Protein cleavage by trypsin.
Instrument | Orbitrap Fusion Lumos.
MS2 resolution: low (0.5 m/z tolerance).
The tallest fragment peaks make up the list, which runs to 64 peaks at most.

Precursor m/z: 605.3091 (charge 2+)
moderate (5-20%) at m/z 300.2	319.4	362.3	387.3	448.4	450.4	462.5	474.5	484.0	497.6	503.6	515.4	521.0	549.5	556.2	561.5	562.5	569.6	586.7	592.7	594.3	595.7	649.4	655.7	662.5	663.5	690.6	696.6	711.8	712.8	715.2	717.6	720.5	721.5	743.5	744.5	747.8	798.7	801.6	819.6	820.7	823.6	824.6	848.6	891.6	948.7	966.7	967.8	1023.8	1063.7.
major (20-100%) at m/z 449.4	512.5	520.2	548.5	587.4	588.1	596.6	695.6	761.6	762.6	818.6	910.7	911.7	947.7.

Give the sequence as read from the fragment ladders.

The neutral mass of the precursor (m/z 605.3091, 2+) is 1208.604 Da.

Reading the y ions from the C-terminus, with water plus a proton (19.018) as the start:
y? 362.3: +343.3 = a gap (residues unknown)
y? 449.4: +87.1 = S
y? 548.5: +99.1 = V
y? 695.6: +147.1 = F
y? 823.6: +128.0 = K/Q
y? 910.7: +87.1 = S
y? 1023.8: +113.1 = L/I
The whole peptide (MH+) lies 185.8 above the last y ion, matching possibly W, or A + D, or E + G, or S + V (order not shown)

b fragments, read from the N-terminus, starting with one proton (1.007):
b? 300.2: +299.2 = possibly L/I + W (order not shown)
b? 387.3: +87.1 = S
b? 515.4: +128.1 = K/Q
b? 662.5: +147.1 = F
b? 761.6: +99.1 = V
b? 848.6: +87.0 = S
b? 1063.7: +215.1 = possibly K/Q + S, or N + T (order not shown)
Going from the last b ion to the whole peptide (MH+ minus water): 127.9 = K/Q

Reading, N- to C-terminus: [gap 185.8]LS(K/Q)FVS[gap 215.1](K/Q) (unresolved stretches are given as masses). Read L as L or I.

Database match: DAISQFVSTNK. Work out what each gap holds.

Gap 185.8 -> DA (186.064)
Gap 215.1 -> TN (215.091)
The peptide's calculated mass is 1208.604 Da.

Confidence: confident
Explained peaks: 300.2: b3; 362.3: y3; 387.3: b4; 449.4: y4; 450.4: y4 M+1; 503.6: y9-H2O(2+); 512.5: y9(2+); 515.4: b5; 548.5: y5; 549.5: y5 M+1; 596.6: precursor-H2O(2+); 662.5: b6; 663.5: b6 M+1; 695.6: y6; 696.6: y6 M+1; 743.5: b7-H2O; 761.6: b7; 762.6: b7 M+1; 823.6: y7; 824.6: y7 M+1; 848.6: b8; 910.7: y8; 911.7: y8 M+1; 1023.8: y9; 1063.7: b10